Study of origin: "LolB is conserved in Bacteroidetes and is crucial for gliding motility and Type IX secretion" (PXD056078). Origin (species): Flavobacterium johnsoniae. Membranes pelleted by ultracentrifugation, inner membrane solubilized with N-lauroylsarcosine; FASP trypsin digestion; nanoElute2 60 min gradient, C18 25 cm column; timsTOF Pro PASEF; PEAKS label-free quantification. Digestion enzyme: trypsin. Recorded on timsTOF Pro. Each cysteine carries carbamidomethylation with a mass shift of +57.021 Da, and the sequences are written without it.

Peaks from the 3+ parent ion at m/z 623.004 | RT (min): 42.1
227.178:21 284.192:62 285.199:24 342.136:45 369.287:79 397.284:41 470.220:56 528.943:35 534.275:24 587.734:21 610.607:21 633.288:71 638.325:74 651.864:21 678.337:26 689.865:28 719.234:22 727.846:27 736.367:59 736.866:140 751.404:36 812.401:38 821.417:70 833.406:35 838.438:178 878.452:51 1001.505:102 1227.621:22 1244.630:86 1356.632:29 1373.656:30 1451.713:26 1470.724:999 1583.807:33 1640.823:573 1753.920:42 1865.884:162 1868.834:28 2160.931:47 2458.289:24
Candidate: LLGLPEDKYSLTFQSR, 0.99
Modifications: none | Elemental formula: C85H135N21O26 | Calculated monoisotopic mass: 1865.9887 Da | Share of listed intensity explained: 74% | Bonds covered: 10 of 15 | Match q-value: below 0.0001 | Protein match: Ferrochelatase (hemH, A0A1J7BUK0) | Residues the ladder does not order: D7-K8, T12-R16
Fragment ions: b2 227.178, b3 284.192, a4 369.287, b4 397.284, internal PEDKY 633.288, y5 638.325, y11-H2O^2 678.337, y6 751.404, y14-NH3^2 812.401, y7-NH3 821.417, y7 838.438, y8 1001.505, y10-NH3 1227.621, y10 1244.630, y11-NH3 1356.632, y11 1373.656, y12 1470.724, y13 1583.807, y14 1640.823, y15 1753.920